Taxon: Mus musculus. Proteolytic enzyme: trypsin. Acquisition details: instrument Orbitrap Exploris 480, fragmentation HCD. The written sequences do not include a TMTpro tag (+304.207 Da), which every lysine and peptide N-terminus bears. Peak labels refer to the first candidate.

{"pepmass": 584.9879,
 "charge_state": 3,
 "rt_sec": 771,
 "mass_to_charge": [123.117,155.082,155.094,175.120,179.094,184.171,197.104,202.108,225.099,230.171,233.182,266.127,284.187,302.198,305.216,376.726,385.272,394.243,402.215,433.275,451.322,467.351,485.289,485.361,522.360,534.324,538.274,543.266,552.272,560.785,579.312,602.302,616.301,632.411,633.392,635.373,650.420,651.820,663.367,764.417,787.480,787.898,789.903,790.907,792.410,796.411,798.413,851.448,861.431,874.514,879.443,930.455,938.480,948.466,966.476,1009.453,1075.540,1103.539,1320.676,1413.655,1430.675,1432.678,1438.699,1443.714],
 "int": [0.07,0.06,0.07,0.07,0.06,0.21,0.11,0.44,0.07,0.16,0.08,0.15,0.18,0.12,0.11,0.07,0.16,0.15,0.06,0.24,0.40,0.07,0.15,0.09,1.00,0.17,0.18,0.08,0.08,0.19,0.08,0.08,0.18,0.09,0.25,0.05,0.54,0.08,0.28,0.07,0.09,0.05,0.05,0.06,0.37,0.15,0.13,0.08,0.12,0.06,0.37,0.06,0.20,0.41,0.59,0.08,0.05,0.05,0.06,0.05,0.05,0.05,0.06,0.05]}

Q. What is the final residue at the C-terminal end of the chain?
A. Lysine [K].

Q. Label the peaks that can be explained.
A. 451.322: y1; 522.360: y2; 650.420: y3; 787.480: y4; 394.243: y4++; 874.514: y5; 1320.676: y9; 433.275: b1; 534.324: b2; 663.367: b3; 792.410: b4; 879.443: b5; 966.476: b6; 1103.539: b7; 552.272: b7++; 616.301: b8++; 651.820: b9++; 632.411: y3-H2O; 633.392: y3-NH3; 861.431: b5-H2O; 948.466: b6-H2O; 543.266: b7-H2O++; 635.373: a3; 764.417: a4; 851.448: a5; 938.480: a6; 1075.540: a7; 579.312: parent-NH3+++; 197.104: SH-CO internal; 225.099: SH internal; 266.127: HQ internal; 305.216: intact tag

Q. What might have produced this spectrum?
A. QTEESSHQAK - 0.99